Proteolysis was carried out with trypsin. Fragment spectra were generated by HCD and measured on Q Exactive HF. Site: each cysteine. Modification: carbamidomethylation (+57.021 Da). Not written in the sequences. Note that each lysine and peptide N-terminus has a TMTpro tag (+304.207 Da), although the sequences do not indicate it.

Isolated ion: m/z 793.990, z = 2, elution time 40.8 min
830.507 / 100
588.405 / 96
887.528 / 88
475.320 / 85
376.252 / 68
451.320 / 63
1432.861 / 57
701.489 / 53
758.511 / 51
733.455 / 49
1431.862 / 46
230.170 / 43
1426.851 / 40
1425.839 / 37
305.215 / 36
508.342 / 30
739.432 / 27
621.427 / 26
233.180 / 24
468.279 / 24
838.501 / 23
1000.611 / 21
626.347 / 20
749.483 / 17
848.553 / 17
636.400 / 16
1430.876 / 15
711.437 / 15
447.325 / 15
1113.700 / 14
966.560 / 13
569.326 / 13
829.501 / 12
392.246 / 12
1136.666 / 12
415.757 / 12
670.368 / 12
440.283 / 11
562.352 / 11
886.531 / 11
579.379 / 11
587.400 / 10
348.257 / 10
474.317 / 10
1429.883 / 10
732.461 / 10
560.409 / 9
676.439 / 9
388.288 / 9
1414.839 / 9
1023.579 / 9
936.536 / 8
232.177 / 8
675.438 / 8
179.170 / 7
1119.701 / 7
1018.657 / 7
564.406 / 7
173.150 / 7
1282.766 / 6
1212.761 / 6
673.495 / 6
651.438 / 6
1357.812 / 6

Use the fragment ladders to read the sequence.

Precursor record: m/z 793.990 | charge 2+ | neutral mass 1585.965 Da.

In the y series, reading runs from the C-terminus and begins at water plus a proton (19.018):
y1 451.320: +432.302 = K(+304.21)
y2 564.406: +113.086 = L/I
y3 621.427: +57.021 = G
y4 749.483: +128.056 = Q
y5 848.553: +99.070 = V
y7 1018.657: +170.104 = a gap that could be A + V, or G + L/I
y8 1119.701: +101.044 = T
Delta (MH+ - last y): 467.27 = Y with the terminal +304.21

b ladder (N-terminus first), start = proton (1.007):
b1 468.279: +467.272 = Y with the terminal +304.21
b2 569.326: +101.047 = T
b3 626.347: +57.021 = G
b4 739.432: +113.085 = L/I
b5 838.501: +99.069 = V
b6 966.560: +128.059 = Q
b7 1023.579: +57.019 = G
b8 1136.666: +113.087 = L/I
From the end of the b ladder to the whole peptide (MH+, less water): 432.30 = K(+304.21)

Peptide match YTGIVQGLK; calc. mass 1585.969 Da. Caveat: nothing in these steps tells L from I.

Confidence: very strong, 99%
Identified fragments: 451.320: y1, 564.406: y2, 621.427: y3, 749.483: y4, 848.553: y5, 1018.657: y7, 1119.701: y8, 468.279: b1, 569.326: b2, 626.347: b3, 739.432: b4, 838.501: b5, 966.560: b6, 1023.579: b7, 1136.666: b8, 732.461: y4-NH3, 440.283: a1, 711.437: a4, 305.215: cleaved tag